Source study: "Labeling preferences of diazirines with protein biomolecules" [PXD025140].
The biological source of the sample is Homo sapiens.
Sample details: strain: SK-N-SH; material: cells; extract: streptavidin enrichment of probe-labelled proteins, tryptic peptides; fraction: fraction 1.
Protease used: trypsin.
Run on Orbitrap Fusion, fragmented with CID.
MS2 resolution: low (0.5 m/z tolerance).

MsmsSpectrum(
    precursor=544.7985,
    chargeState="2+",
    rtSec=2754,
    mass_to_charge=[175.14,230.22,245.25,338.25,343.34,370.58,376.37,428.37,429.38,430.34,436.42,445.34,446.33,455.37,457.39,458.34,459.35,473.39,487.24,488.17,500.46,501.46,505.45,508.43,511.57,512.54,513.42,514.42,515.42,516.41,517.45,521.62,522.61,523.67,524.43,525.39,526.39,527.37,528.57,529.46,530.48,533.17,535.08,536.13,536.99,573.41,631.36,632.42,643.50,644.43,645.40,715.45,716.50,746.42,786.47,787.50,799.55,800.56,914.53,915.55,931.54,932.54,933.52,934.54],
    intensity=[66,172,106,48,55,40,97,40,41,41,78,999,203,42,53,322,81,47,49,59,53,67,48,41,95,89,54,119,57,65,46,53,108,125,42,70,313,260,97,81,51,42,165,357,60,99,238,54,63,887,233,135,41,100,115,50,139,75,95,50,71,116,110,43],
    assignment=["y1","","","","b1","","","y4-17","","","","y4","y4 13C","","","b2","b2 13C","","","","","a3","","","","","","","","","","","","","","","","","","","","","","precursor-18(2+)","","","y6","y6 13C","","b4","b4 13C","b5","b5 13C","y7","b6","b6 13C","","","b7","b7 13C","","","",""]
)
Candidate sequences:
  [TMT6plex]-LDADAAQR - firm
Calculated monoisotopic mass: 1087.5825 Da
Error: -0.0 ppm
Intensity explained: 53%
Species: Homo sapiens
Order not fixed by the main ion series: A3-D4